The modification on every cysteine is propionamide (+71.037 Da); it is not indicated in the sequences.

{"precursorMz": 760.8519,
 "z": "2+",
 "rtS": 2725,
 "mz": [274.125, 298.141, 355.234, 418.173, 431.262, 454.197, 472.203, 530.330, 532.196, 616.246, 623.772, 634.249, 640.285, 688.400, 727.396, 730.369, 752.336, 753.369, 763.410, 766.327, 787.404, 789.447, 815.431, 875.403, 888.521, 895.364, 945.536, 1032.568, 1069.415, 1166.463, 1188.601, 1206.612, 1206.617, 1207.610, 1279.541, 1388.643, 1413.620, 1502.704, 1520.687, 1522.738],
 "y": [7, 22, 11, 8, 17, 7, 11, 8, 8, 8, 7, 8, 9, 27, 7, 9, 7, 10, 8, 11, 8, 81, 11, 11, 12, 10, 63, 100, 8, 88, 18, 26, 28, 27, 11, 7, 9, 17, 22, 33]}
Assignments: 766.327 -> y6, 895.364 -> y7 +E, 1069.415 -> y8 +C, 1166.463 -> y9 +P, 1279.541 -> y10 +L, 640.285 -> y10++, 355.234 -> b3 +QLL, 752.336 -> precursor-NH3++, 1520.687 -> precursor
Possible peptides:
- QLLPCEMACNEK (prob. 90%)
Modifications: only the fixed ones
Formula: C62H105N17O21S3
Calculated mass: 1519.6833 Da
Precursor error: +3.9 ppm
Precursor neutral mass: 1519.689 Da

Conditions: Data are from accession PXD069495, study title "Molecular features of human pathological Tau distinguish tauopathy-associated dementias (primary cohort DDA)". Sample from Homo sapiens. Experimental condition: material: cerebral cortex; clinical group: Alzheimer disease; extract: sarkosyl-insoluble fraction. For digestion, trypsin was used. Note that the instrument was timsTOF Pro.